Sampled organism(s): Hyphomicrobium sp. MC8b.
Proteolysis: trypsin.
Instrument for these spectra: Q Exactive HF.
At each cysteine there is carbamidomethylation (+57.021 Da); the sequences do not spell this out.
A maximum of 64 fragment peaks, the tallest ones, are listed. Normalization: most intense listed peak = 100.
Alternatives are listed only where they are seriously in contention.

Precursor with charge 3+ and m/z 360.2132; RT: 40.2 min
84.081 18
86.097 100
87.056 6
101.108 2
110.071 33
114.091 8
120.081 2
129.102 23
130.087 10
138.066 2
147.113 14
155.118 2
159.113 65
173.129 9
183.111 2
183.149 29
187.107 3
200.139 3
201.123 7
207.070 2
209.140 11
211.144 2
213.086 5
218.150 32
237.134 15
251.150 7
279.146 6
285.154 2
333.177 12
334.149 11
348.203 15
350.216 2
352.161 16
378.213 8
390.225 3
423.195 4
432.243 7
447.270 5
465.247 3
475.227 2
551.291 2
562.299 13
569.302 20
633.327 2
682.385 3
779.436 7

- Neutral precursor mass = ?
  Applying (m/z − 1.00728) × 3 yields 1077.618 Da.

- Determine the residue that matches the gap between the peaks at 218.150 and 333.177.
  The gap amounts to 115.027; the matching residue is aspartate (D) at residue mass 115.027.

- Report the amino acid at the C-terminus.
  K = lysine.

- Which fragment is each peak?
  - imm(K-NH3), 84.081
- imm(L/I), 86.097
- imm(K), 101.108
- imm(H), 110.071
- y1-H2O, 129.102
- y1-NH3, 130.087
- y1, 147.113
- internal SV-CO, 159.113
- a2, 173.129
- b2-H2O, 183.111
- internal PI-CO, 183.149
- internal SV, 187.107
- y2-H2O, 200.139
- b2, 201.123
- internal HV-CO, 209.140
- internal PI, 211.144
- y2, 218.150
- internal HV, 237.134
- internal IH, 251.150
- y5(2+), 285.154
- y3, 333.177
- internal PIH, 348.203
- internal IHV, 350.216
- internal HVD, 352.161
- y7(2+), 390.225
- internal HVDA, 423.195
- y4, 432.243
- internal VPIH, 447.270
- internal IHVD, 465.247
- y5-H2O, 551.291
- internal PIHVD, 562.299
- y5, 569.302
- y6, 682.385
- y7, 779.436

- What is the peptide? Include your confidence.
  LSVPIHVDAK, secure

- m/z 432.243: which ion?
  The peak at m/z 432.243 comes from y4, that is, the last 4 residues (VDAK), charge 1+.

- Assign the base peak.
  That peak, m/z 86.097, is imm(L/I): the immonium ion of leucine or isoleucine.

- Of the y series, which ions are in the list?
  y1, y2, y3, y4, y5, y6 and y7.